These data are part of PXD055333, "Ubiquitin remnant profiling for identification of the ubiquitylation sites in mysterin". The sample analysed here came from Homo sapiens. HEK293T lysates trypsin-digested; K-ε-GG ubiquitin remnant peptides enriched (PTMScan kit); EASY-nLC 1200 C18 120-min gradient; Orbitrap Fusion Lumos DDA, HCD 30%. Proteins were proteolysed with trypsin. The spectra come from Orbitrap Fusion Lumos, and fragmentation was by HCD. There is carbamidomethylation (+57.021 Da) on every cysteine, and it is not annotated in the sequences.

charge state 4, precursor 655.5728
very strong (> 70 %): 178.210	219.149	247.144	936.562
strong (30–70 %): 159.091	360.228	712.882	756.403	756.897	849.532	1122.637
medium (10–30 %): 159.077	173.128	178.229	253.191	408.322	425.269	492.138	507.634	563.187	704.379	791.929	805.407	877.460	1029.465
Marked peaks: y6+ 849.532 | y6++ 425.269 | y7+ +S 936.562 | y8+ +W 1122.637 | y11++ +SNT 712.882 | y12++ +S 756.403 | b2+ +VF 247.144 | b3+ +I 360.228 | y11-NH3++ 704.379 | a2+ 219.149 | AS internal 159.077 | TCDD internal 492.138 | immonium W 159.091
Proposed peptides:
1. VFIWTCDDASSNTWSPK(gg)LLHK: 85%
2. another sequence or form: 15%
Elemental formula: C118H175N31O35S; Theoretical neutral mass: 2618.2588 Da; Precursor error: +1.3 ppm; Explained intensity: 63%; Bond coverage: 7 of 20; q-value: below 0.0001; Protein match: Protein SEC13 homolog (SEC13, P55735); Protein positions: 240-260; Species: Homo sapiens